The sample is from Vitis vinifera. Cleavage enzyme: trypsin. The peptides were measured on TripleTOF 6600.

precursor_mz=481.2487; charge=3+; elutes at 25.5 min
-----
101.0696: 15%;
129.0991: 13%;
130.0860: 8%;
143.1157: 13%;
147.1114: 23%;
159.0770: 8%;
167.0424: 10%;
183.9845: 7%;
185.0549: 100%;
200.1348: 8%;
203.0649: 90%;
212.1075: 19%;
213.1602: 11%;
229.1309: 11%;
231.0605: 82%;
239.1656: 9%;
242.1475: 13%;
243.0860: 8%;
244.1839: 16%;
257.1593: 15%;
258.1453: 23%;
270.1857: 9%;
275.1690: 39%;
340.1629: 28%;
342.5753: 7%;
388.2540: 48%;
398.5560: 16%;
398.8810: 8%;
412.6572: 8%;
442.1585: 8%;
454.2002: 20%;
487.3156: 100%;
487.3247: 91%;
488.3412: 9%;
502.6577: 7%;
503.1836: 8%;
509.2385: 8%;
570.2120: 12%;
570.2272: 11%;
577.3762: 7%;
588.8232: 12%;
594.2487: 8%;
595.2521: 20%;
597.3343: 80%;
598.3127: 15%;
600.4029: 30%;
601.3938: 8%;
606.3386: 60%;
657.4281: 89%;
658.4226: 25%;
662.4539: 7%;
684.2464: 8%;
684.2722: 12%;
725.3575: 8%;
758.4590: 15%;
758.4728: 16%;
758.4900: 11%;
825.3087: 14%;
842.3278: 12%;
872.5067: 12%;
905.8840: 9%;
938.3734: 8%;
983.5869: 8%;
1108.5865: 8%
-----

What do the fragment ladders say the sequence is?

Precursor m/z 481.2487, charge 3+, neutral mass 1440.724 Da.

Take water plus a proton (19.018) as the start and read the y series from the C-terminus:
y1 147.1114: +128.0936 = K
y2 275.1690: +128.0576 = Q
y3 388.2540: +113.0850 = L/I
y4 487.3247: +99.0707 = V
y5 600.4029: +113.0782 = L/I
y6 657.4281: +57.0252 = G
y7 758.4728: +101.0447 = T
y8 872.5067: +114.0339 = N
Gap between the last y ion and the whole peptide (MH+): 569.22 = a gap (residues unknown)

Reading from the N-terminal end, the b series starts at a proton (1.007):
b2 231.0605: +230.0532 = possibly D + D
b4 442.1585: +211.0980 = possibly N + P
b5 570.2120: +128.0535 = Q
b6 684.2464: +114.0344 = N
b8 842.3278: +158.0814 = possibly A + S, or G + T

That gives <230.0532><211.0980>QNTGLVLQK; these steps do not settle the rest. Mass does not tell L from I, so L stands for either.

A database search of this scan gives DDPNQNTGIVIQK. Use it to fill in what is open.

230.0532 = DD (calculated 230.054)
211.0980 = PN (calculated 211.096)
The peptide's calculated mass is 1440.721 Da.

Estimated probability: 0.99
Annotated peaks:
imm. Q 101.0696
y1-H2O 129.0991
y1-NH3 130.0860
y1 147.1114
internal TG 159.0770
a2 203.0649
internal IV 213.1602
b2 231.0605
internal IQ 242.1475
y2-H2O 257.1593
y2-NH3 258.1453
y2 275.1690
internal PNQ 340.1629
y3 388.2540
b4 442.1585
internal PNQN 454.2002
y4 487.3247
b5 570.2120
y11-H2O(2+) 597.3343
y5 600.4029
y11(2+) 606.3386
y6 657.4281
y6+i 658.4226
b6 684.2464
y7 758.4728
b8-NH3 825.3087
b8 842.3278
y8 872.5067
b9-NH3 938.3734